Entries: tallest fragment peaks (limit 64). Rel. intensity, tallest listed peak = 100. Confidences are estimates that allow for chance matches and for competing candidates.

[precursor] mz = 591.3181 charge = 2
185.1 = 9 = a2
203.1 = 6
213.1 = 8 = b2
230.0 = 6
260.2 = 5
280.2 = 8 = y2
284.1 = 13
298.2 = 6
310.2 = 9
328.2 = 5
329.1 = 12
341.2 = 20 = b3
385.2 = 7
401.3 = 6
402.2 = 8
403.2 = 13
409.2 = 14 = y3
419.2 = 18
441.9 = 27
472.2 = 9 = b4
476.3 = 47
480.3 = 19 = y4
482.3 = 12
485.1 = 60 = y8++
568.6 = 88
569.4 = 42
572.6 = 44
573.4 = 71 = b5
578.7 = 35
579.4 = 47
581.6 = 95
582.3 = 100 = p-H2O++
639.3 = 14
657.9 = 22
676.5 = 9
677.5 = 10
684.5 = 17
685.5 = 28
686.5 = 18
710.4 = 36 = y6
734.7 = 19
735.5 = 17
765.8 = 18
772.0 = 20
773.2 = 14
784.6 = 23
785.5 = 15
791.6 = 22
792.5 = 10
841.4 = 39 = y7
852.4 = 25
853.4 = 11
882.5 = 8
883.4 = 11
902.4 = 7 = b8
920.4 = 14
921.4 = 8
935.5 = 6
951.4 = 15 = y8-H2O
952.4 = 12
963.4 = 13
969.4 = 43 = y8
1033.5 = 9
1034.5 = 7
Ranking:
1. IVQMTEAEVR[Label:13C(6)] - very strong
Modified residues: a heavy SILAC label on R10
Chemical formula: C43[13C]6H86N14O17S
Precursor error: -0.1 ppm
Matched intensity: 33%
Bonds covered: 7 of 9
Protein match: Serine/threonine-protein phosphatase PP1-beta catalytic subunit (PPP1CB, P62140)
Protein positions: 26-35
Taxon: Homo sapiens
Residues whose order the peaks leave open: I1-V2, V9-R10

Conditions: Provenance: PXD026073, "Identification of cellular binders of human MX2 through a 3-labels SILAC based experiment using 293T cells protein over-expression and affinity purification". Origin (species): Homo sapiens. Recorded for this sample: strain: 293T; material: cell lysate; extract: streptavidin affinity purification. Peptides were generated by digestion with trypsin. Source instrument: LTQ Orbitrap Velos. Fragment m/z values are accurate only to about 0.5.